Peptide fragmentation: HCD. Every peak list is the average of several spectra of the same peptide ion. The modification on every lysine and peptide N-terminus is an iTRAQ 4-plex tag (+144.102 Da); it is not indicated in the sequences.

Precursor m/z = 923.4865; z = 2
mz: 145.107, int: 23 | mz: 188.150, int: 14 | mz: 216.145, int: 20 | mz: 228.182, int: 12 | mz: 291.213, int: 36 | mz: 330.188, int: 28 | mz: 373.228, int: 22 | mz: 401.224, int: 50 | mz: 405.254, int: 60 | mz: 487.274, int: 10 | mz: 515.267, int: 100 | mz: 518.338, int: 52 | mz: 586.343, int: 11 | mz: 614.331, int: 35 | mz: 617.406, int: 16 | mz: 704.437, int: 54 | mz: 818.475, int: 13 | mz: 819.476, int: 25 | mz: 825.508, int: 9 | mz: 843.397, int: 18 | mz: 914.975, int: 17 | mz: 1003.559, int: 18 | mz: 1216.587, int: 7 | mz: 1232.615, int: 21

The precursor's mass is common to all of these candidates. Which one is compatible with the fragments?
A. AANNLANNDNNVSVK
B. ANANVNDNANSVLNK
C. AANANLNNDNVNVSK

B = ANANVNDNANSVLNK. The counts of b and y ions that match are 4 for A, 13 for B and 3 for C.

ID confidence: firm, 99%
Fragment annotation:
| m/z | ion |
|---|---|
| 145.107 | tag ion |
| 188.150 | a1 |
| 216.145 | b1 |
| 291.213 | y1 |
| 330.188 | b2 |
| 373.228 | a3 |
| 401.224 | b3 |
| 405.254 | y2 |
| 487.274 | a4 |
| 515.267 | b4 |
| 518.338 | y3 |
| 586.343 | a5 |
| 614.331 | b5 |
| 617.406 | y4 |
| 704.437 | y5 |
| 818.475 | y6 |
| 843.397 | b7 |
| 914.975 | precursor-NH3++ |
| 1003.559 | y8 |